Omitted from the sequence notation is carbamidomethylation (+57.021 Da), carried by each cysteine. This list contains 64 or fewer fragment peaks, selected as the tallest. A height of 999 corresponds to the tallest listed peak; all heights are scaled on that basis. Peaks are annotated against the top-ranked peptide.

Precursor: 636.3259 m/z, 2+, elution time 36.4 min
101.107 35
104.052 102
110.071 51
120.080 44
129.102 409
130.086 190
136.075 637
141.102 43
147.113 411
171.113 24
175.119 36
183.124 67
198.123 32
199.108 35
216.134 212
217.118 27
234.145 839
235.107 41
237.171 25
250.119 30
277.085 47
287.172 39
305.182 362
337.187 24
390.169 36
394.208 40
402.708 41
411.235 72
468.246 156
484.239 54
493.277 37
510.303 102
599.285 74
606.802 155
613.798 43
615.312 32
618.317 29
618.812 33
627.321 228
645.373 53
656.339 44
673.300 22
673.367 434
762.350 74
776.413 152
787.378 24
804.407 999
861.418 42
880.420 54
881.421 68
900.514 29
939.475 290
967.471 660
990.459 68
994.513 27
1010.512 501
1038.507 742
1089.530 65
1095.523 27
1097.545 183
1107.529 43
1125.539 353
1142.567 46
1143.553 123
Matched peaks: 101.107 (imm(K)), 104.052 (imm(M)), 129.102 (y_1-H2O), 130.086 (y_1-NH3), 136.075 (imm(Y)), 147.113 (y_1), 183.124 (b_1), 216.134 (y_2-H2O), 217.118 (y_2-NH3), 234.145 (y_2), 235.107 (int(YA)), 287.172 (y_3-H2O), 305.182 (y_3), 337.187 (b_5²⁺), 394.208 (b_3-NH3), 402.708 (b_6²⁺), 411.235 (b_3), 468.246 (y_4), 484.239 (b_7²⁺), 493.277 (b_4-NH3), 510.303 (b_4), 599.285 (y_5), 627.321 (prec-H2O²⁺), 645.373 (a_5), 656.339 (b_5-NH3), 673.367 (b_5), 762.350 (y_6), 776.413 (a_6), 787.378 (b_6-NH3), 804.407 (b_6), 861.418 (y_7), 939.475 (a_7), 967.471 (b_7), 990.459 (y_8), 1010.512 (a_8), 1038.507 (b_8), 1089.530 (y_9), 1097.545 (a_9), 1107.529 (b_9-H2O), 1125.539 (b_9)
Peptide: (+26)-RVEVYMYASK
ID confidence: probable
Calculated monoisotopic mass: 1270.6380 Da
Precursor mass error: -0.6 ppm
Share of listed intensity explained: 89%
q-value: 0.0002
Observed mass: 1270.637 Da
Order taken from the database: none

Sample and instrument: The sample originates from Prevotella intermedia ATCC 25611 = DSM 20706. Recorded for this sample: strain: ATCC 25611. Proteins were digested with trypsin. Analysis was carried out on Orbitrap Fusion Lumos.